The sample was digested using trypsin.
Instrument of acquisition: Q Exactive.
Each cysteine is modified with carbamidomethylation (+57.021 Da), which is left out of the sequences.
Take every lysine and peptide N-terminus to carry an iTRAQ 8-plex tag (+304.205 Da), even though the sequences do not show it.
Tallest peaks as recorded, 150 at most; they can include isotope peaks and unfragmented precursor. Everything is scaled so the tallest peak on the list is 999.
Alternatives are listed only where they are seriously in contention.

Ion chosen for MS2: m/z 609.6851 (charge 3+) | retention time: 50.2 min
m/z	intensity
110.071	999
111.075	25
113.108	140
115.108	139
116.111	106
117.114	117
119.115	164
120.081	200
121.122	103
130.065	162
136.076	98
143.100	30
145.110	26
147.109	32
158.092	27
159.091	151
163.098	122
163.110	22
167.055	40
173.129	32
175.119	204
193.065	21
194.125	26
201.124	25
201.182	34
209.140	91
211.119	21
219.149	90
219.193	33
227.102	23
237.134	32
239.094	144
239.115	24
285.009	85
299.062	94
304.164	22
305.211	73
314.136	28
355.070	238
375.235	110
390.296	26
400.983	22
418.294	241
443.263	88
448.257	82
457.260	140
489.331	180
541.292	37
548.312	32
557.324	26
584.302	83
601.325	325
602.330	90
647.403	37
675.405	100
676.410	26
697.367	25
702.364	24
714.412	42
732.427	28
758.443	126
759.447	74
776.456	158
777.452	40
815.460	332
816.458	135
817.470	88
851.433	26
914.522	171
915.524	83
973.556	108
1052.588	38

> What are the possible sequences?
{"IAWTHVTIPESLR": "99%"}

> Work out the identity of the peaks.
- immonium H, 110.071
- immonium H M+1, 111.075
- tag reporter, 113.108
- tag reporter, 115.108
- tag reporter, 116.111
- tag reporter, 117.114
- tag reporter, 119.115
- tag reporter, 121.122
- y1-NH3, 158.092
- immonium W, 159.091
- internal VT-CO, 173.129
- y1, 175.119
- internal VT, 201.124
- internal HV-CO, 209.140
- internal PE, 227.102
- internal HV, 237.134
- cleaved tag, 305.211
- y3, 375.235
- a1, 390.296
- b1, 418.294
- b5-H2O^2, 448.257
- b5^2, 457.260
- b2, 489.331
- b7-H2O^2, 548.312
- b7^2, 557.324
- y5-NH3, 584.302
- y5, 601.325
- y5 M+1, 602.330
- a3, 647.403
- b3, 675.405
- b3 M+1, 676.410
- y6, 714.412
- b4-H2O, 758.443
- b4-H2O M+1, 759.447
- b4, 776.456
- b4 M+1, 777.452
- y7, 815.460
- y7 M+1, 816.458
- y8, 914.522
- y8 M+1, 915.524

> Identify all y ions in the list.
y1, y3, y5, y6, y7 and y8.

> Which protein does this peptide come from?
Tollip (I4AY76), residues 131 to 143.

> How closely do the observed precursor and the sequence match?
Error in ppm: -1.2 (calculated m/z 609.6859).